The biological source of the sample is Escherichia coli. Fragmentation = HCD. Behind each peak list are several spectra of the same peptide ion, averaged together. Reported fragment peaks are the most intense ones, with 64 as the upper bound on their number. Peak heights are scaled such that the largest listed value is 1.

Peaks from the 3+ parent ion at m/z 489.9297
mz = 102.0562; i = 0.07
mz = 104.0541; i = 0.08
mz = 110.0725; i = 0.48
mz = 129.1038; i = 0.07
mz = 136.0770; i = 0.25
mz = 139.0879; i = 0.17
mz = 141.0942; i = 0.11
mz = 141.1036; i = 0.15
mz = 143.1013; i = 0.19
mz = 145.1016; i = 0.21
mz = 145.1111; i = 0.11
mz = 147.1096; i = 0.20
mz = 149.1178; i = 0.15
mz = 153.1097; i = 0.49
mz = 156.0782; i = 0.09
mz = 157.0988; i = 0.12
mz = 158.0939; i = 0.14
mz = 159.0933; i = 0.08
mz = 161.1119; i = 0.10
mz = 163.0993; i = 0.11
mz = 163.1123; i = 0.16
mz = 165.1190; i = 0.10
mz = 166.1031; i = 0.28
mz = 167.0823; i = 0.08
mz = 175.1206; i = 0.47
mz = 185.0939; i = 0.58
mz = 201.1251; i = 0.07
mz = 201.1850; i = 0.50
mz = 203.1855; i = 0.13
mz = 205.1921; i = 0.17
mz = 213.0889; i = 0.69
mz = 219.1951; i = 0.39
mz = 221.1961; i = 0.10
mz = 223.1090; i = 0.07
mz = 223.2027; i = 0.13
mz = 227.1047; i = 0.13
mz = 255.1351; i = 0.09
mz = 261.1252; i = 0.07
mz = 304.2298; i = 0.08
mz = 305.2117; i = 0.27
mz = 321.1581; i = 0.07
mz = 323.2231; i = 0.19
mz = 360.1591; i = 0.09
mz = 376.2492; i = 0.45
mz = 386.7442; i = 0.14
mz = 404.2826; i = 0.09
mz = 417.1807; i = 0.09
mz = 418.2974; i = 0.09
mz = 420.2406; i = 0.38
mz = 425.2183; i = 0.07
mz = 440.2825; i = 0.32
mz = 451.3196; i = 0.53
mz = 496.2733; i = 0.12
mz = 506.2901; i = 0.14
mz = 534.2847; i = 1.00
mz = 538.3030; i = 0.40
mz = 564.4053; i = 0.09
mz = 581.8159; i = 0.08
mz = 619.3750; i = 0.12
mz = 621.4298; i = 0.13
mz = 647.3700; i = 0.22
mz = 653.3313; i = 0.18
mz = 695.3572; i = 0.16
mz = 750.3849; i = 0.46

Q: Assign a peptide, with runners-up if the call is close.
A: [+304.2054]-DNLAPDLSYR, almost certain

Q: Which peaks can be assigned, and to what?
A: 136.0770: imm Y; 158.0939: y(1)-NH3+; 175.1206: y(1)+; 305.2117: intact tag; 321.1581: y(2)-NH3+; 420.2406: b(1)+; 425.2183: y(3)+; 506.2901: a(2)+; 534.2847: b(2)+; 538.3030: y(4)+; 619.3750: a(3)+; 647.3700: b(3)+; 653.3313: y(5)+; 750.3849: y(6)+

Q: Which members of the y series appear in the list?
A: y1, y3, y4, y5 and y6.

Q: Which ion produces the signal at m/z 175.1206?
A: m/z 175.1206: y(1)+, the last residue (R), charge 1+.

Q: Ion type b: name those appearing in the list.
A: b1, b2 and b3.

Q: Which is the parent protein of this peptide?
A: Fumarate reductase iron-sulfur subunit (frdB, P0AC47), residues 46 to 55.